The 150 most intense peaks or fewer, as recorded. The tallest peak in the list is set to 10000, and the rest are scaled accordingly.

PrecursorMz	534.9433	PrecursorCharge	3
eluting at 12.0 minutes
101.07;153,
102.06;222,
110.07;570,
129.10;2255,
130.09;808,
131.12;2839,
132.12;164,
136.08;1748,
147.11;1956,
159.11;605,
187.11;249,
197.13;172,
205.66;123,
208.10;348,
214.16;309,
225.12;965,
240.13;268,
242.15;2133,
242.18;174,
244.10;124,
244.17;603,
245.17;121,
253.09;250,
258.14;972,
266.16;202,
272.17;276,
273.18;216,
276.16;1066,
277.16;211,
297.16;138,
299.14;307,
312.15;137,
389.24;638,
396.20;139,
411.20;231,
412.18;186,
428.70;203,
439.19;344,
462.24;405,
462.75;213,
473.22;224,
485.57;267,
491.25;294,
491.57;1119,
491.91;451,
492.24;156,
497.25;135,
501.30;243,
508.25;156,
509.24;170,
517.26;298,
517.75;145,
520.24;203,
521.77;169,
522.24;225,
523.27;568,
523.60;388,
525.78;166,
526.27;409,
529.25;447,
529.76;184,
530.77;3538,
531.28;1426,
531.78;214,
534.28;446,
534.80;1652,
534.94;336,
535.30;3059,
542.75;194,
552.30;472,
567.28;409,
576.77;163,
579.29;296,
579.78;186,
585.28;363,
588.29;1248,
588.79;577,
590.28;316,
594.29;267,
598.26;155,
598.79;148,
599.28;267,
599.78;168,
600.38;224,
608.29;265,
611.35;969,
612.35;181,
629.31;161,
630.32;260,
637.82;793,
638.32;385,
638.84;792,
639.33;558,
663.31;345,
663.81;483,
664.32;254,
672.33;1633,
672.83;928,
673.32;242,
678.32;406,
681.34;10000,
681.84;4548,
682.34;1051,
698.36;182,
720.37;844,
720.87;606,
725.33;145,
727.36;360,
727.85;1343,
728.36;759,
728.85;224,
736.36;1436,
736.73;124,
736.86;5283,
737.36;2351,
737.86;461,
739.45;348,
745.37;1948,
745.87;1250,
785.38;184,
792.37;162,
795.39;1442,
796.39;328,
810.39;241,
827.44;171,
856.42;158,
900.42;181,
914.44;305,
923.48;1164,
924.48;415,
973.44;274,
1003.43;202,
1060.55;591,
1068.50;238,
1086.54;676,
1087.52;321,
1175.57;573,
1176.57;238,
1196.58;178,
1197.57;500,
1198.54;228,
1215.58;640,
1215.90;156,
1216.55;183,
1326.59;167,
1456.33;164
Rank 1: LQSVDHKNEYLEK 99%
Chemical formula: C70H111N19O24
Calculated monoisotopic mass: 1601.8049 Da
Bonds covered: 12 of 12
Neutral mass: 1601.808 Da
Residues the ladder does not order: none
Marked peaks: y(5) (681.34) | y(12)-NH3++ (736.86) | y(8)++ (530.77) | y(12)-NH3++ iso1 (737.36) | y(1)-H2O (129.10) | b(2) (242.15) | y(1) (147.11) | y(12)++ (745.37) | imm. Y (136.08) | y(11)-H2O++ (672.33) | y(6) (795.39) | y(12)-H2O++ (736.36) | y(8)++ iso1 (531.28) | y(12)++ iso1 (745.87) | y(9)++ (588.29) | y(7) (923.48) | y(2) (276.16) | y(5) iso1 (682.34) | y(2)-H2O (258.14) | b(2)-NH3 (225.12) | y(11)-H2O++ iso1 (672.83) | y(1)-NH3 (130.09) | y(10)++ (637.82) | y(3) (389.24) | int. SV-CO (159.11) | y(8) (1060.55) | y(9)++ iso1 (588.79) | y(9) (1175.57) | imm. H (110.07) | b(10)-NH3 (1197.57) | y(4) (552.30) | y(12)-NH3++ iso2 (737.86) | y(7) iso1 (924.48) | b(9)++ (526.27) | y(7)++ (462.24) | b(6)-NH3 (663.31) | int. SVDH (439.19) | prec+++ (534.94) | y(6) iso1 (796.39) | a(2) (214.16) | b(9)-H2O++ (517.26) | y(9)-H2O++ (579.29) | b(10)-NH3++ (599.28) | b(6)-NH3 iso1 (664.32) | int. DH (253.09) | int. SV (187.11) | y(9) iso1 (1176.57) | imm. E (102.06) | y(8)++ iso2 (531.78) | y(2) iso1 (277.16) | int. HK (266.16) | y(9)-NH3++ (579.78) | b(10)-H2O (1196.58) | int. HKNE (509.24) | y(8)-H2O++ (521.77) | b(10)-NH3++ iso1 (599.78) | y(10)-NH3++ (629.31) | imm. Q (101.07) | b(10)-H2O++ (598.79) | b(9)-NH3++ (517.75) | b(7)-NH3++ (396.20) | b(3)-NH3 (312.15)

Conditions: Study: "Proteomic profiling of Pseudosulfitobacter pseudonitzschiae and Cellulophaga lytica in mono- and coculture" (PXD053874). The study covers Cellulophaga lytica and Pseudosulfitobacter pseudonitzschiae. Cells harvested from RMAR agar plates, lysed in SDS/DTT buffer by sonication, digested using protein aggregation capture on microparticles; nano-LC (nLC1000) Orbitrap Exploris 480 data-dependent MS/MS, label-free quantification with MaxQuant. Recorded for this sample: material: cells from agar colonies; medium: RMAR agar (1.2% agar). The protein sample was treated with trypsin for digestion. Spectra from Orbitrap Exploris 480, fragmentation method HCD.